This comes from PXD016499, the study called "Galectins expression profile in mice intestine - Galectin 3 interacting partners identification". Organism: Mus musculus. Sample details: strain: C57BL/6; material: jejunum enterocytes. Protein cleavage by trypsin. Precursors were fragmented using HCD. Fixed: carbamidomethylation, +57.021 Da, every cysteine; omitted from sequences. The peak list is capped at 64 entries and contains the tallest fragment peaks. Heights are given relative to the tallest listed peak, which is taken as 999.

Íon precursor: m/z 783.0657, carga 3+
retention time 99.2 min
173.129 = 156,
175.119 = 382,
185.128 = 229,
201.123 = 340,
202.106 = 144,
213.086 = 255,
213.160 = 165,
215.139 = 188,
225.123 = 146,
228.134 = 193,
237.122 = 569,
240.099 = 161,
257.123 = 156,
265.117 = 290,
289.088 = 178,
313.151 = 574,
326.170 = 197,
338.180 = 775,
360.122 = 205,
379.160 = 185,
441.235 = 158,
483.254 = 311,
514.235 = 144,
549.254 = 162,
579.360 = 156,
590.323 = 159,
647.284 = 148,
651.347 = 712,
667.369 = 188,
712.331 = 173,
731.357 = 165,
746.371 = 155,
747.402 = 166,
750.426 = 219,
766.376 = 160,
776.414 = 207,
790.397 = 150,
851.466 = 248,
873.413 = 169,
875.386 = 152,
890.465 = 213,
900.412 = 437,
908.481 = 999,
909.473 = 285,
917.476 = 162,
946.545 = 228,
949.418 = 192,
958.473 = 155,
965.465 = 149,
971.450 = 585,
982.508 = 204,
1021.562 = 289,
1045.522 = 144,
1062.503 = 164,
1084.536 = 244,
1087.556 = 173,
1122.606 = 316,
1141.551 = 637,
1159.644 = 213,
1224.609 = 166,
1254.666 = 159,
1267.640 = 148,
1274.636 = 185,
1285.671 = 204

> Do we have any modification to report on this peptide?
No, nothing to report.

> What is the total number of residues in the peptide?
21 amino acid residues.

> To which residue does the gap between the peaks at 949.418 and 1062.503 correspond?
gap=113.085; residue=leucine or isoleucine (L/I); residue mass=113.084

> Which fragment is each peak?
[(175.119, "y1 +R"), (338.180, "y2 +Y"), (651.347, "y5 +VVD"), (326.170, "y5^2"), (851.466, "y7 +TV"), (908.481, "y8 +G"), (1021.562, "y9 +L"), (1122.606, "y10 +T"), (1285.671, "y11 +Y"), (265.117, "b2 +TY"), (379.160, "b3 +N"), (949.418, "b9"), (1062.503, "b10 +L"), (890.465, "y8-H2O"), (875.386, "b8-NH3"), (237.122, "a2")]

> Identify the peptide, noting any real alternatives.
TYNAVDVEGLYTLGTVVVDYR
Certainty: 99%

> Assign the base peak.
The annotation at m/z 908.481 is y8, which stands for the last 8 residues (GTVVVDYR), charge 1+.

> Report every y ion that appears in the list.
y1, y2, y5, y7, y8, y9, y10 and y11.

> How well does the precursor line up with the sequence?
Error +0.4 ppm vs. calculated m/z 783.0654.